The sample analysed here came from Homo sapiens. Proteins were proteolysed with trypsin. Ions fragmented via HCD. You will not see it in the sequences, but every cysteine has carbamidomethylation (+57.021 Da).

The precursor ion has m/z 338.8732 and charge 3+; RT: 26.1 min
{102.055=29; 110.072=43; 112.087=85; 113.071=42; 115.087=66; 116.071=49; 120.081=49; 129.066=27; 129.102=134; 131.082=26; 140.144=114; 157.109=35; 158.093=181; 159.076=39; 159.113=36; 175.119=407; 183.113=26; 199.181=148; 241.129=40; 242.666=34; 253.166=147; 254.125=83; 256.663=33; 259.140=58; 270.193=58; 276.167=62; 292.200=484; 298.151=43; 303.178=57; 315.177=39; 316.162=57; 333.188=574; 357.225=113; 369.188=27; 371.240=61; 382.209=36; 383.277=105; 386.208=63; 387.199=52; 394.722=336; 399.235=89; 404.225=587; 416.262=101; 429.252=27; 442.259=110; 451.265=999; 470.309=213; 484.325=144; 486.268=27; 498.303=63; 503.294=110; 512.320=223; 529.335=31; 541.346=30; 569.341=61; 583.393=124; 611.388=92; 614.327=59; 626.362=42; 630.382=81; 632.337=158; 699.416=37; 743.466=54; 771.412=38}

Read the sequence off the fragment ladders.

The precursor m/z of 338.8732 at charge 3+ translates to a neutral mass of 1013.598 Da.

y ladder (C-terminus first), start = water + proton (19.018):
y1 175.119: +156.101 = R
y2 276.167: +101.048 = T
y3 333.188: +57.021 = G
y4 404.225: +71.037 = A
y5 503.294: +99.069 = V
y6 632.337: +129.043 = E
From the last y ion to the intact peptide (MH+): 382.27 = an open gap

b series, reading in from the N-terminus, initial value a proton (1.007):
b? 383.277: +382.270 = an open gap
b? 512.320: +129.043 = E
b? 611.388: +99.068 = V

The steps fix {382.270}EVAGTR, where a mass stands for residues that they leave open.

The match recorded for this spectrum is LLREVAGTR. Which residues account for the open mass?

382.270: LLR, 382.269 by calculation
Total: 1013.598 Da calculated, 1013.598 Da from the precursor.

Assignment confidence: 99%
Matched peaks:
- 102.06: immonium E
- 112.09: immonium R-NH3
- 129.07: AG internal
- 131.08: GT-CO internal
- 157.11: y1-H2O
- 158.09: y1-NH3
- 159.08: GT internal
- 175.12: y1
- 199.18: a2
- 256.66: b4(2+)
- 259.14: y2-NH3
- 270.19: LR internal
- 276.17: y2
- 315.18: y3-H2O
- 316.16: y3-NH3
- 333.19: y3
- 383.28: b3
- 387.20: y4-NH3
- 394.72: y7(2+)
- 399.24: LRE internal
- 404.23: y4
- 442.26: y8-H2O(2+)
- 451.27: y8(2+)
- 484.33: a4
- 486.27: y5-NH3
- 498.30: LREV internal
- 503.29: y5
- 512.32: b4
- 583.39: a5
- 611.39: b5
- 614.33: y6-H2O
- 632.34: y6
- 771.41: y7-NH3